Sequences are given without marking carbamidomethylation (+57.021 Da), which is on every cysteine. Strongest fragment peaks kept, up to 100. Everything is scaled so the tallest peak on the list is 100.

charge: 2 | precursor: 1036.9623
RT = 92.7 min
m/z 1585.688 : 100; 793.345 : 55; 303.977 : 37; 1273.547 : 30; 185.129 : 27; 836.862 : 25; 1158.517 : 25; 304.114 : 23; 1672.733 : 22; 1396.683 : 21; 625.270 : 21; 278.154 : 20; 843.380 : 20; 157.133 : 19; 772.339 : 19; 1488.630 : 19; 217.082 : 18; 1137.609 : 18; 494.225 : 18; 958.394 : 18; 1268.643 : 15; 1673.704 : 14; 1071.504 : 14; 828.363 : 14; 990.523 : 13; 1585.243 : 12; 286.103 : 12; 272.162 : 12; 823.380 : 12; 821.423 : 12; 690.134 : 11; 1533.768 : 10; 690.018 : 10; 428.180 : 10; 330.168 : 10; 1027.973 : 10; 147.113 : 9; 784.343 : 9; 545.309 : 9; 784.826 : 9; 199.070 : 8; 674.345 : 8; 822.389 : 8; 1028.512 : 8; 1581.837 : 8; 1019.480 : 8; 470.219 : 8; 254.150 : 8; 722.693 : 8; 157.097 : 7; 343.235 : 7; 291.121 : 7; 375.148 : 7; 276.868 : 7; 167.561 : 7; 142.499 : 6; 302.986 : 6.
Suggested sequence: ALSESPSQDSLDAFMSEMK
Conf.: high, 99%
Chemical formula: C86H137N21O34S2; Calculated mass: 2071.9078 Da; Share of listed intensity explained: 67%; Bond coverage: 15 of 18; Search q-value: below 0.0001; From protein: Solute carrier family 4 member 1 adaptor protein (SLC4A1AP, F1MR50); Protein positions: 471-489; Order not fixed by the main ion series: A1-L2, S7-Q8, S16-E17
Annotation:
ion	m/z
y_1	147.113
a_2	157.133
b_2	185.129
internal SE-H2O	199.070
internal SE	217.082
b_3-H2O	254.150
b_3	272.162
y_2	278.154
internal SES-H2O	286.103
internal SES	304.114
internal LSE	330.168
internal PSQD	428.180
b_5-H2O	470.219
y_4	494.225
y_5	625.270
y_6	772.339
y_14-H2O²⁺	784.343
y_14-NH3²⁺	784.826
y_14²⁺	793.345
y_15-NH3²⁺	828.363
y_15²⁺	836.862
y_7	843.380
y_8	958.394
p-H2O²⁺	1027.973
y_9	1071.504
y_10	1158.517
y_11	1273.547
y_13	1488.630
y_14	1585.688
y_15	1672.733

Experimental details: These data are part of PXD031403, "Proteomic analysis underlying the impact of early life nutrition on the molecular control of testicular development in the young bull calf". Sample species: Bos taurus. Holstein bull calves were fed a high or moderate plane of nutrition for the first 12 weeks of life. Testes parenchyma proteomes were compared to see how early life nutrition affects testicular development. The sample: material: testes parenchyma. Enzyme used for proteolysis: trypsin. Run on Q Exactive, fragmented with HCD.